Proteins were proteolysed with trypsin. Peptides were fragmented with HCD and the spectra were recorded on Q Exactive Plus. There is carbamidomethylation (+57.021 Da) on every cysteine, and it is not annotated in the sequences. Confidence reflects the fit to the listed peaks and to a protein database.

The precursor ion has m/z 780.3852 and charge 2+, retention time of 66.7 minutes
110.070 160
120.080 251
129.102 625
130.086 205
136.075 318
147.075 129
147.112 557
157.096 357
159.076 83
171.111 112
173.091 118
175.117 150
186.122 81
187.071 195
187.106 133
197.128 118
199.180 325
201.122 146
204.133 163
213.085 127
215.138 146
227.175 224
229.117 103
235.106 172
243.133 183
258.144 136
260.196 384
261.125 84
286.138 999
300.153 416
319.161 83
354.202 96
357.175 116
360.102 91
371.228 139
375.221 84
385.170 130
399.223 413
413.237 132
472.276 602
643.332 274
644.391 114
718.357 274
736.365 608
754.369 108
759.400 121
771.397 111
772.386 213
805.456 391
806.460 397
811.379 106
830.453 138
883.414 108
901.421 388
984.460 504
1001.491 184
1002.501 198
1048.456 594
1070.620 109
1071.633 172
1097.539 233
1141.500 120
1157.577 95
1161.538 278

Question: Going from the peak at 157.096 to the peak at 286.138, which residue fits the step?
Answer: It works out to 129.042, which fits glutamate (E) (residue mass 129.043).

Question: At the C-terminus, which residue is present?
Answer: K, that is, lysine.

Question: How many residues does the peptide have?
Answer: Length: 14 residues.

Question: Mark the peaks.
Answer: 147.112 y1 +K | 260.196 y2 +L | 375.221 y3 +D | 472.276 y4 +P | 643.332 y6 +GN | 772.386 y7 +E | 901.421 y8 +E | 1048.456 y9 +M(+15.99) | 1161.538 y10 +I | 157.096 b2 +VG | 286.138 b3 +E | 399.223 b4 +L | 130.086 y1-NH3 | 754.369 y7-H2O | 883.414 y8-H2O | 984.460 y9-CH4SO | 1097.539 y10-CH4SO | 129.102 a2 | 258.144 a3 | 371.228 a4 | 159.076 GE-CO internal | 187.071 GE internal | 199.180 LI-CO internal | 201.122 DL-CO internal | 213.085 PD internal | 215.138 EL-CO internal | 227.175 LI internal | 229.117 DL internal | 243.133 EL internal | 261.125 IM(+15.99) internal | 300.153 GEL internal | 413.237 GELI internal

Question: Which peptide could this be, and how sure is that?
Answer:
  VGELIM(+15.99)EEGNPDLK 99%

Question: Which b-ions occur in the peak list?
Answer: b2, b3 and b4.

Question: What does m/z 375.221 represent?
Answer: The peak at m/z 375.221 comes from y3, that is, the last 3 residues (DLK), charge 1+.

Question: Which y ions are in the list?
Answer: y1, y2, y3, y4, y6, y7, y8, y9 and y10.

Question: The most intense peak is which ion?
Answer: The peak at m/z 286.138 is assigned to b3, which represents the first 3 residues (VGE), charge 1+.